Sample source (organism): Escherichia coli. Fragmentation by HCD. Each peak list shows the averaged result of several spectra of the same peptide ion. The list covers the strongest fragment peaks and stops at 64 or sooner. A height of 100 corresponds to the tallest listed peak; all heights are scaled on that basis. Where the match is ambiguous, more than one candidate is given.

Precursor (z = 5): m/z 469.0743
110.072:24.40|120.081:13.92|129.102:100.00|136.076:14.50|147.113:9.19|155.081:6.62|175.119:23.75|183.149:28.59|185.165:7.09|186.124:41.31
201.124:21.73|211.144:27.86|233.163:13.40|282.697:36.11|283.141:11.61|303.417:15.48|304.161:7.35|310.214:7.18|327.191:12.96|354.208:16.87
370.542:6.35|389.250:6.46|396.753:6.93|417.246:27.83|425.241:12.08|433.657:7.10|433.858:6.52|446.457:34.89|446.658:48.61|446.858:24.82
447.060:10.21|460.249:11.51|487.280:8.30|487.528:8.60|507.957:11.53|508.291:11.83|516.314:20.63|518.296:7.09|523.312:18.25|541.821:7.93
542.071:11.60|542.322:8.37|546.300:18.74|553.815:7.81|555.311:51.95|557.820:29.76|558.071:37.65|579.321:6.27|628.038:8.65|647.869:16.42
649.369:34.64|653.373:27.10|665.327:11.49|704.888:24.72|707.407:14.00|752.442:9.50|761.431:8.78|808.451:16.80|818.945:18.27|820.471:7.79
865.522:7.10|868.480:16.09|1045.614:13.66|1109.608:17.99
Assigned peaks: y1 +R 175.119, y2 +E 304.161, y3 +L 417.246, y4 +V 516.314, y5 +H 653.373, y5^2 327.191, y6 +V 752.442, y7 +I 865.522, y9 +PM[Oxidation] 1109.608, y9^2 555.311, y9^3 370.542, y11^2 +GK 647.869, y12^2 +N 704.888, y13^2 +I 761.431, y13^3 507.957, y14^2 +D 818.945, y14^3 546.300, y15^2 +V 868.480, y15^3 579.321, y17^3 +PL 649.369, y20^5 +PGK 446.457, b2 +LP 211.144, y9-CH4SO 1045.614, y9-CH4SO^2 523.312, a2 183.149, int PLV 310.214, int PLVD 425.241, imm. H 110.072, y20^5 13C 446.658, y20^5 13C2 446.858, y20^5 13C3 447.060, y13^3 13C 508.291
Hits:
1. LPGKPLVDINGKPM[Oxidation]IVHVLER | very strong, 99%
Modifications: oxidation on M14
Formula: C106H181N29O28S
Monoisotopic mass: 2340.3352 Da
Share of listed intensity explained: 54%
Backbone bonds with an ion: 16 of 20
Source protein: 3-deoxy-manno-octulosonate cytidylyltransferase (kdsB, P04951)
Position in protein: 16-36
Organism: Escherichia coli
Residues whose order the peaks leave open: G3-K4, P5-L6, G11-K12, P13-M14